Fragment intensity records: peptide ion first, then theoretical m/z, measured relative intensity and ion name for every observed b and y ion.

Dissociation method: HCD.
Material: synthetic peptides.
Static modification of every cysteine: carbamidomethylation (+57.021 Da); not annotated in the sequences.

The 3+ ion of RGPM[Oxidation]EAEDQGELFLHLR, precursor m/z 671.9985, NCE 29
(685.41 10000) y5
(798.50 5967) y6
(538.35 5439) y4
(425.26 4912) y3
(984.56 4561) y8
(902.37 4036) b8
(787.34 3684) b7
(175.12 3157) y1
(608.75 2983) b11(2+)
(544.23 2808) b10(2+)
(658.30 2808) b6
(1216.49 2632) b11
(288.20 2456) y2
(343.21 2280) y5(2+)
(399.75 2106) y6(2+)
(587.26 2106) b5
(1030.43 1578) b9
(927.54 1404) y7
(451.69 1228) b8(2+)
(458.22 1228) b4
(492.78 1228) y8(2+)
(515.72 1228) b9(2+)
(1087.45 1053) b10
(213.13 877) y3(2+)
(329.65 877) b6(2+)
(556.81 877) y9(2+)
(1329.57 877) b12
(269.68 702) y4(2+)
(294.13 702) b5(2+)
(394.17 702) b7(2+)
(614.33 702) y10(2+)
(665.29 702) b12(2+)
(464.27 526) y7(2+)
(738.82 526) b13(2+)
(920.44 526) b16(2+)
(1112.62 526) y9

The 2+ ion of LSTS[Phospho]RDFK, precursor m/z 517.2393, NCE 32
(294.18 10000) y2
(147.11 2900) y1
(740.30 1700) b6
(201.12 1500) b2
(460.70 500) y7(2+)
(920.39 500) y7
(565.31 400) y4
(887.37 200) b7

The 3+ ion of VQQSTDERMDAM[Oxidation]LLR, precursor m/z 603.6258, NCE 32
(791.37 10000) y13(2+)
(727.34 6465) y12(2+)
(575.79 4949) y9(2+)
(228.13 3738) b2
(175.12 1414) y1
(855.40 1313) y14(2+)
(633.30 1212) y10(2+)
(683.83 1212) y11(2+)
(619.36 1010) y5
(356.19 404) b3
(511.27 404) y8(2+)
(734.39 404) y6
(401.29 303) y3

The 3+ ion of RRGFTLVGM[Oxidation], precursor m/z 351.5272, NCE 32
(366.22 10000) b6(2+)
(309.68 8833) b5(2+)
(166.05 4834) y1
(444.26 3667) b8(2+)
(415.75 3333) b7(2+)
(731.43 3167) b6
(223.07 2500) y2
(618.35 1166) b5
(157.11 500) b2(2+)
(259.15 333) b4(2+)
(185.62 167) b3(2+)

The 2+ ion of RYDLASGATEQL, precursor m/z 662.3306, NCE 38
(435.20 10000) b3
(763.37 9238) b7
(834.41 8354) b8
(619.32 7090) b5
(1064.50 4810) b10
(548.28 4683) b4
(706.35 4050) b6
(935.46 4050) b9
(132.10 3545) y1
(260.16 3164) y2
(468.23 1266) b9(2+)
(320.17 1140) b2
(1192.56 633) b11
(353.68 380) b6(2+)
(889.46 380) y9
(382.19 253) b7(2+)
(389.20 253) y3
(532.75 253) b10(2+)

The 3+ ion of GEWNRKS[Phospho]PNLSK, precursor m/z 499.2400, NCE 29
(655.32 10000) y10(2+)
(558.32 6802) y5
(187.07 4199) b2
(147.11 3701) y1
(562.28 3401) y9(2+)
(771.39 3101) b6
(234.14 2100) y2
(469.70 1899) b7(2+)
(575.25 1801) b9(2+)
(279.67 1300) y5(2+)
(347.23 1200) y3
(675.30 800) b11(2+)
(386.20 600) b6(2+)
(631.79 600) b10(2+)
(643.29 400) b5
(725.32 400) y6

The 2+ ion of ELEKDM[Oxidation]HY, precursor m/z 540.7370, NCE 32
(838.34 10000) y6
(319.14 8423) y2
(466.18 6709) y3
(709.30 6313) y5
(243.13 6055) b2
(581.20 6055) y4
(450.20 5923) b7(2+)
(182.08 4736) y1
(476.22 3948) y7(2+)
(355.15 3027) y5(2+)
(615.30 3027) b5
(419.67 1842) y6(2+)
(762.33 1710) b6
(899.39 1448) b7
(372.18 921) b3
(951.42 789) y7

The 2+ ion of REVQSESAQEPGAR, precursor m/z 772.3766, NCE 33
(400.23 10000) y4
(1144.52 8198) b10
(175.12 1700) y1
(1387.64 1600) y13
(729.35 1500) b6
(815.40 1500) y8
(1015.48 1200) b9
(1369.63 1100) b13
(1031.48 1000) y10
(1258.60 900) y12
(286.15 700) b2
(816.38 600) b7
(887.42 600) b8
(529.27 500) y5
(1159.53 400) y11
(303.18 300) y3
(513.28 300) b4

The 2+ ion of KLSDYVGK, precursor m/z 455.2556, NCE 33
(204.13 10000) y2
(668.33 8755) y6
(781.41 6252) y7
(147.11 5000) y1
(303.20 4252) y3
(466.27 3251) y4
(607.31 1500) b5
(242.19 1250) b2
(444.25 1250) b4
(581.29 1000) y5
(763.40 750) b7
(329.22 500) b3
(706.38 500) b6

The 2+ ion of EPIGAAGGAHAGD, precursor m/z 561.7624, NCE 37
(783.34 10000) y10
(655.28 9033) y8
(399.16 8389) y4
(584.24 7256) y7
(726.32 2581) y9
(896.42 2419) y11
(527.22 1774) y6
(227.10 1451) b2
(470.20 1290) y5
(134.04 484) y1
(191.07 484) y2
(497.24 484) y12(2+)
(262.10 323) y3
(397.21 323) b4
(468.25 323) b5
(495.24 323) b12(2+)

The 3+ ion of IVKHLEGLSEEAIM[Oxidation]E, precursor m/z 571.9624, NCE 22
(653.85 10000) b12(2+)
(295.10 8701) y2
(710.40 7798) b13(2+)
(148.06 3701) y1
(783.91 2800) b14(2+)
(618.34 1700) b11(2+)
(408.18 700) y3
(213.16 500) b2
(445.78 500) b8(2+)
(553.81 400) b10(2+)
(1306.70 300) b12
(360.72 200) b6(2+)
(479.22 200) y4
(489.29 200) b9(2+)
(720.44 200) b6
(890.55 200) b8